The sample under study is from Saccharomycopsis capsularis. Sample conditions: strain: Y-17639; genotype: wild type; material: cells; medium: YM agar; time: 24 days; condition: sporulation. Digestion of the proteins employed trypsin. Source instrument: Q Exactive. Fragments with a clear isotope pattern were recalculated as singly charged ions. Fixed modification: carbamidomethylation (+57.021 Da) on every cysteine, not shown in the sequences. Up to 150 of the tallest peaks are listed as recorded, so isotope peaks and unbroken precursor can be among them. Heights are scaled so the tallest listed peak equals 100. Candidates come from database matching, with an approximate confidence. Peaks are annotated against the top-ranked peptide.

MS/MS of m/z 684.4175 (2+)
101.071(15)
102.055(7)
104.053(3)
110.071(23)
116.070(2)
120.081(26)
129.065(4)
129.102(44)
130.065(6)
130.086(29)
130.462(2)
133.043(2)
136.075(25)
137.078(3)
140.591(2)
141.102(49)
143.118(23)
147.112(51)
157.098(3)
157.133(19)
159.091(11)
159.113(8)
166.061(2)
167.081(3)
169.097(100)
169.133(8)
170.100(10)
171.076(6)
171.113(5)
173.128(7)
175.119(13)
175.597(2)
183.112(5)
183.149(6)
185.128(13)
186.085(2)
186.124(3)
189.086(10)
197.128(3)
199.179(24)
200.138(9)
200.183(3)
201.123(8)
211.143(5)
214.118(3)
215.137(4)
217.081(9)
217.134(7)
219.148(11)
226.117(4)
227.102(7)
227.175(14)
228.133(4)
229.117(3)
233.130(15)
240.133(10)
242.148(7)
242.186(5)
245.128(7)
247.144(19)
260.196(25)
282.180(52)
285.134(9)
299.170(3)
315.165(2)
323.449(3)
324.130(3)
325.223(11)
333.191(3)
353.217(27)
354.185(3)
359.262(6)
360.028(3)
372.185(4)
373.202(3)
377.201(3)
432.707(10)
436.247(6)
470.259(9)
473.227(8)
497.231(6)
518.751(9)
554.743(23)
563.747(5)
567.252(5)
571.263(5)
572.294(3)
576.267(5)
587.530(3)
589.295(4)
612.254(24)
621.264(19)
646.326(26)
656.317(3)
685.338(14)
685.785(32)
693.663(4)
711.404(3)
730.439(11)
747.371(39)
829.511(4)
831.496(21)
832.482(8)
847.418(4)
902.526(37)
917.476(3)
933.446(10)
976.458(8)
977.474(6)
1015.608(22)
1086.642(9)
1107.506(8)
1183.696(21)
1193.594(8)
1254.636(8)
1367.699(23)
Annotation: 147.11: y1 +K, 260.20: y2 +L, 359.26: y3 +V, 730.44: y7, 831.50: y8 +T, 902.53: y9 +A, 1015.61: y10 +L, 1086.64: y11 +A, 1183.70: y12 +P, 185.13: b2 +IA, 282.18: b3 +P, 353.22: b4 +A, 129.10: y1-H2O, 130.09: y1-NH3, 242.19: y2-H2O, 157.13: a2, 325.22: a4, 240.13: internal APA, 315.17: internal NTV, 372.19: internal GNTV
Assignment: IAPALATGNTVVLK
Chance of being right: 70%
Could also be: IAPALATGNTVVIK (30%)
The I/L forms fit the peaks equally well.